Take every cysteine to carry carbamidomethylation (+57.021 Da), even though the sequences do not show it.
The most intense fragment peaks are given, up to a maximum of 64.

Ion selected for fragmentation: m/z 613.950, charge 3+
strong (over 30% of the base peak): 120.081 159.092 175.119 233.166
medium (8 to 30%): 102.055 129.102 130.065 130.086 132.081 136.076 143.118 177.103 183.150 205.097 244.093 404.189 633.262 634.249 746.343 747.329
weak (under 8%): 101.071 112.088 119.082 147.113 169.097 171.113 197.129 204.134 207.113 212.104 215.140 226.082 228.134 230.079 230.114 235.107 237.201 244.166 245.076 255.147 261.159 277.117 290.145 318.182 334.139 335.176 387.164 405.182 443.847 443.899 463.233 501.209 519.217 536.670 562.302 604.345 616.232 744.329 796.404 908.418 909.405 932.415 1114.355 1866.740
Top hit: FIGFEANEWLNDNDR 99%
Modifications: none | Calculated monoisotopic mass: 1838.8224 Da | Explained intensity: 68% | Bonds covered: 9 of 14 | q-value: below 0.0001 | From protein: Glutaconate CoA-transferase subunit B (HMPREF9195_01432, A0AA87TER8) | Residues whose order the peaks leave open: F1-I2, F4-E8
Peak identities:
102.055 imm E
112.088 imm R-NH3
120.081 imm F
143.118 internal IG-CO
159.092 imm W
171.113 internal IG
175.119 y1
177.103 internal GF-CO
205.097 internal GF
226.082 internal NE-H2O
228.134 internal LN
230.079 internal ND
233.166 a2
244.093 internal NE
261.159 b2
277.117 internal FE
290.145 y2
318.182 b3
334.139 internal GFE
387.164 y3-NH3
404.189 y3
501.209 y4-H2O
519.217 y4
616.232 y5-NH3
633.262 y5
746.343 y6
908.418 b8
932.415 y7
Probable co-eluting peptide: TQDEVGLLTSSFVQMGK/3 at m/z 613.98, with y1 147.113, y2 204.134, b2 230.114, y3 335.176, y4 463.233, y5 562.302, y7 796.404

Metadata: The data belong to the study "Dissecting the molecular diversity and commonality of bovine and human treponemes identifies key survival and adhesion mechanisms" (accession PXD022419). The sample: material: cell pellet. Digestion of the proteins employed trypsin. Instrument of acquisition: Q Exactive.